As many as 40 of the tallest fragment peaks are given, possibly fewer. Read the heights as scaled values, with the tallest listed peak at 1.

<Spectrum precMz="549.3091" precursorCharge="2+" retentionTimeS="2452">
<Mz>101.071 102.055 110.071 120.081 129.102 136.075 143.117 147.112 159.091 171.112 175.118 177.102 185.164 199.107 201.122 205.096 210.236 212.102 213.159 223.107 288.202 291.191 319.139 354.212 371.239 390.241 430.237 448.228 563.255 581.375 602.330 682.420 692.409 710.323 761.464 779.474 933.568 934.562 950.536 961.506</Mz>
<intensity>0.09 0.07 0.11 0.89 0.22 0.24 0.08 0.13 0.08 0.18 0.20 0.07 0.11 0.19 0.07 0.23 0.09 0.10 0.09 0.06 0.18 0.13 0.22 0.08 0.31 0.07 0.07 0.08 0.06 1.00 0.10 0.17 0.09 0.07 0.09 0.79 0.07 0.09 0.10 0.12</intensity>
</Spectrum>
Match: FGNPTPIPVR
Confidence: 0.99
PTMs: none | Chemical formula: C51H80N14O13 | Mass error: +0.7 ppm | Intensity explained: 67% | Bond coverage: 7 of 9
Explained peaks: 120.081: immonium F; 171.112: internal-PT-CO; 175.118: y1; 177.102: a2; 199.107: internal-PT; 205.096: b2; 212.102: internal-NP; 291.191: y5^2; 319.139: b3; 354.212: y3-NH3; 371.239: y3; 390.241: y7^2; 581.375: y5; 682.420: y6; 761.464: y7-H2O; 779.474: y7; 950.536: y9

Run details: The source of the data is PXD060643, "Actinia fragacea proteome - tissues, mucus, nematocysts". Species: Actinia fragacea. Sample conditions: material: nematocysts; extract: SDT buffer protein extract, trypsin digest. The peptides come from proteins digested with trypsin. Acquisition was done on Q Exactive HF.